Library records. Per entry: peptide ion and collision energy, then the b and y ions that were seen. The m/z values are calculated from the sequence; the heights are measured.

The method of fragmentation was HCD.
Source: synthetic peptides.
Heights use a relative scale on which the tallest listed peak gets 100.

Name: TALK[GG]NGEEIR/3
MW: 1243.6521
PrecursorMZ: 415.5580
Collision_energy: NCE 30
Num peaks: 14
173.092 54 b2
175.119 40 y1
286.176 3 b3
288.203 34 y2
414.714 6 b7++
417.246 70 y3
480.249 24 y7++
536.791 19 y8++
546.288 25 y4
572.309 4 y9++
603.310 70 y5
642.357 2 b5
717.353 100 y6
959.490 8 y7

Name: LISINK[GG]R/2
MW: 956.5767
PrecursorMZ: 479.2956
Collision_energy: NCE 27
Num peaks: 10
175.119 1 y1
227.175 13 b2
314.207 3 b3
366.212 4 y5++
417.257 1 y2
422.754 4 y6++
531.300 11 y3
644.384 9 y4
731.416 100 y5
844.500 6 y6

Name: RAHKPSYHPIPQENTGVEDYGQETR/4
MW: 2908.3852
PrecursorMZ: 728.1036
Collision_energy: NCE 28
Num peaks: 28
175.119 9 y1
276.167 20 y2
405.209 18 y3
489.257 31 b8++
499.215 9 y8++
533.268 11 y4
537.783 7 b9++
552.618 18 b14+++
586.301 18 b15+++
590.289 89 y5
594.325 89 b10++
605.308 24 b16+++
706.881 18 b12++
719.687 7 b19+++
753.353 64 y6
771.402 38 b13++
828.424 29 b14++
868.380 69 y7
878.948 11 b15++
907.458 80 b16++
956.992 20 b17++
977.506 16 b8
997.422 100 y8
1021.514 7 b18++
1079.027 22 b19++
1096.491 16 y9
1153.512 20 y10
1187.643 18 b10

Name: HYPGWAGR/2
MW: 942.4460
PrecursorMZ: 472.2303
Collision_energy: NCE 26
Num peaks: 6
301.130 50 b2
322.169 2 y6++
403.701 3 y7++
546.278 2 y5
643.331 100 y6
806.394 9 y7

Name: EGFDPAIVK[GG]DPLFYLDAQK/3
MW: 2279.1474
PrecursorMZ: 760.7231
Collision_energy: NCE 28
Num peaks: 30
147.113 9 y1
187.071 13 b2
275.171 7 y2
334.140 7 b3
346.208 14 y3
442.729 4 y7++
449.167 30 b4
461.235 19 y4
547.798 30 y9++
574.320 30 y5
593.791 4 b10++
605.311 5 y10++
617.257 13 b6
726.380 28 y11++
730.341 30 b7
737.383 77 y6
775.914 61 y12++
829.409 15 b8
832.456 15 y13++
867.975 8 y14++
884.451 98 y7
916.501 100 y15++
974.015 27 y16++
997.535 18 y8
1047.549 25 y17++
1094.588 77 y9
1186.574 9 b10
1209.615 38 y10
1451.753 9 y11
1550.821 9 y12

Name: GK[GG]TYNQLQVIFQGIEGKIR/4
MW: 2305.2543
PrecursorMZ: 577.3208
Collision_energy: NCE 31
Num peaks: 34
175.119 6 y1
237.163 2 y4++
288.203 5 y2
300.167 15 b2
339.664 13 b5++
386.737 5 y7++
387.564 2 y10+++
401.214 11 b3
403.693 23 b6++
416.298 1 y3
450.767 19 y8++
460.235 7 b7++
473.319 17 y4
500.968 1 y13+++
524.301 80 y9++
564.278 11 b4
573.799 2 b9++
580.843 89 y10++
602.362 22 y5
630.377 93 y11++
678.321 16 b5
694.406 100 y12++
715.446 8 y6
750.948 31 y13++
772.468 53 y7
806.379 55 b6
814.978 3 y14++
871.999 5 y15++
900.526 29 y8
919.463 12 b7
1047.595 38 y9
1146.590 2 b9
1160.679 18 y10
1259.747 2 y11

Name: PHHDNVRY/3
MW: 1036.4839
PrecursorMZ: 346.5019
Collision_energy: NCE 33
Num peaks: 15
182.081 11 y1
186.593 13 b3++
235.119 100 b2
244.106 14 b4++
301.128 4 b5++
338.182 43 y2
372.178 19 b3
402.193 64 y6++
437.251 46 y3
470.723 22 y7++
487.205 5 b4
551.294 67 y4
601.248 3 b5
666.321 93 y5
803.379 68 y6

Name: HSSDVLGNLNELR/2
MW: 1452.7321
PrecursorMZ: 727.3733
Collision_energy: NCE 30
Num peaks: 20
175.119 14 y1
225.098 91 b2
288.203 23 y2
312.130 6 b3
427.157 31 b4
526.226 29 b5
531.289 9 y4
639.310 17 b6
644.373 9 y5
696.331 3 b7
758.416 9 y6
810.374 3 b8
815.437 71 y7
923.458 6 b9
928.521 63 y8
1027.589 40 y9
1142.616 23 y10
1166.544 6 b11
1229.648 100 y11
1316.680 91 y12

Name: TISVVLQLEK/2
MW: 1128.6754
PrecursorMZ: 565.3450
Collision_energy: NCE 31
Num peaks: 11
147.113 3 y1
215.139 30 b2
276.155 3 y2
302.171 7 b3
389.239 8 y3
401.239 1 b4
517.298 8 y4
630.382 17 y5
729.451 26 y6
828.519 11 y7
915.551 100 y8

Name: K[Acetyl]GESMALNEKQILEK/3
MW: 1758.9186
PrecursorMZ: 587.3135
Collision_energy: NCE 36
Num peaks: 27
147.113 85 y1
228.134 100 b2
276.155 59 y2
323.647 3 b6++
357.177 81 b3
379.742 4 y6++
389.239 56 y3
444.209 22 b4
444.263 3 y7++
501.285 23 y8++
502.324 39 y4
557.827 21 y9++
575.249 14 b5
593.346 37 y10++
629.808 10 b11++
630.382 36 y5
646.286 38 b6
658.866 21 y11++
702.382 33 y12++
758.477 45 y6
759.371 5 b7
766.903 13 y13++
795.414 40 y14++
887.520 46 y7
1001.563 83 y8
1114.647 48 y9
1185.684 34 y10